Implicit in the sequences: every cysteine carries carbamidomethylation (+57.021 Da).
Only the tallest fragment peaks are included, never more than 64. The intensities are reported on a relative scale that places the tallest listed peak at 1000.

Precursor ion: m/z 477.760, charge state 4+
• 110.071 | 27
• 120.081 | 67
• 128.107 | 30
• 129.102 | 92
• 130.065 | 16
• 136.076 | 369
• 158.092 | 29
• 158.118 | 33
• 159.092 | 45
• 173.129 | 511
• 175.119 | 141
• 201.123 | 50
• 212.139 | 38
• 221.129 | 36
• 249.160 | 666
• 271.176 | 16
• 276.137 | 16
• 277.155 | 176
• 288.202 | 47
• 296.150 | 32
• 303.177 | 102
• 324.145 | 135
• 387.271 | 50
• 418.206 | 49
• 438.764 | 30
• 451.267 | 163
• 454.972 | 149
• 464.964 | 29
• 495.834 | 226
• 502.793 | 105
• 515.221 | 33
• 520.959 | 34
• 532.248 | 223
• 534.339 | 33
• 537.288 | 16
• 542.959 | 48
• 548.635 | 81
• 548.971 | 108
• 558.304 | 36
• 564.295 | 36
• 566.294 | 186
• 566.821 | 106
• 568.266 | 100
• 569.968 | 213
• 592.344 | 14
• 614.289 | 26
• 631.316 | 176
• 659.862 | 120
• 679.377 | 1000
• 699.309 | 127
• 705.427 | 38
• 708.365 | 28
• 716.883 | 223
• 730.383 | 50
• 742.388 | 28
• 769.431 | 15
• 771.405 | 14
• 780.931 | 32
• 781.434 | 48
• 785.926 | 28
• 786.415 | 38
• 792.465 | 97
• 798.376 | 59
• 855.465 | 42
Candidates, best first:
1) SIM[Oxidation]KNWQQRWFVLR (prob. 99%)
Mods: oxidation on M3 | Chemical formula: C88H134N26O20S | Theoretical neutral mass: 1906.9988 Da | Share of listed intensity explained: 28% | Source protein: Rho GTPase-activating protein 22 (ARHGAP22, Q7Z5H3) | Residues: 49-62 | Protein's organism: Homo sapiens | Order not shown by the fragments: S1-I2, R9-W10
Ions assigned: 120.081 immonium F; 158.092 y1-NH3; 159.092 immonium W; 173.129 a2; 175.119 y1; 201.123 b2; 271.176 y2-NH3; 288.202 y2; 387.271 y3; 438.764 y6²⁺; 502.793 y7²⁺; 520.959 y11³⁺; 534.339 y4; 558.304 y8-NH3²⁺; 566.821 y8²⁺; 569.968 y12³⁺; 659.862 y9²⁺; 708.365 y10-NH3²⁺; 716.883 y10²⁺; 780.931 y11²⁺; 781.434 y11²⁺ isotope

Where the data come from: Sample: Homo sapiens. Protease: trypsin. The fragments were produced by HCD.